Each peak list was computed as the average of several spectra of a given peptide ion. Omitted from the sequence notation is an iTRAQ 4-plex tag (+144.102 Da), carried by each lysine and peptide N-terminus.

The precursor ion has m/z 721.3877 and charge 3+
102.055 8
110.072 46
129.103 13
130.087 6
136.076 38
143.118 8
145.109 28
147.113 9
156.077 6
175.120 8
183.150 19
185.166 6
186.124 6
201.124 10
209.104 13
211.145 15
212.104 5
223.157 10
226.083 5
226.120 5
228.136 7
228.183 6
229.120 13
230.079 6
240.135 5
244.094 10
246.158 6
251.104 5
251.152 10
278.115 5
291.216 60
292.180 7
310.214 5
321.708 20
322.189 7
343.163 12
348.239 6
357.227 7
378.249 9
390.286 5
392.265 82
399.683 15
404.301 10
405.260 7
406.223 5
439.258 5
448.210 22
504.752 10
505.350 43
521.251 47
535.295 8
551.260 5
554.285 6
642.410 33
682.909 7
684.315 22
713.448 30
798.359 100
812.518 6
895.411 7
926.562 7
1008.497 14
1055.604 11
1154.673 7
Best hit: FNDYNPLVENVAHITK
Est. probability: 99%
Mods: only the fixed ones | Bond coverage: 15 of 15 | Order not fixed by the main ion series: none
Ion assignments: 798.359 [b5] | 392.265 [y2] | 291.216 [y1] | 521.251 [b3] | 110.072 [imm(H)] | 505.350 [y3] | 136.076 [imm(Y)] | 642.410 [y4] | 713.448 [y5] | 145.109 [tag ion] | 684.315 [b4] | 321.708 [y4^2] | 183.150 [internal PL-CO] | 211.145 [internal PL] | 1008.497 [b7] | 209.104 [internal AH] | 229.120 [internal VE] | 343.163 [internal VEN] | 1055.604 [y8] | 251.152 [internal HI] | 223.157 [internal HI-CO] | 201.124 [internal VE-CO] | 244.094 [internal EN] | 102.055 [imm(E)] | 357.227 [y5^2] | 926.562 [y7] | 292.180 [b1] | 682.909 [y11^2] | 1154.673 [y9] | 322.189 [internal AHI] | 895.411 [b6] | 230.079 [internal ND] | 812.518 [y6] | 226.083 [internal EN-H2O] | 212.104 [internal NP] | 439.258 [internal PLVE] | 310.214 [internal PLV] | 406.223 [b2] | 278.115 [internal YN]

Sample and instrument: Source species: Plasmodium falciparum. Ions fragmented via HCD.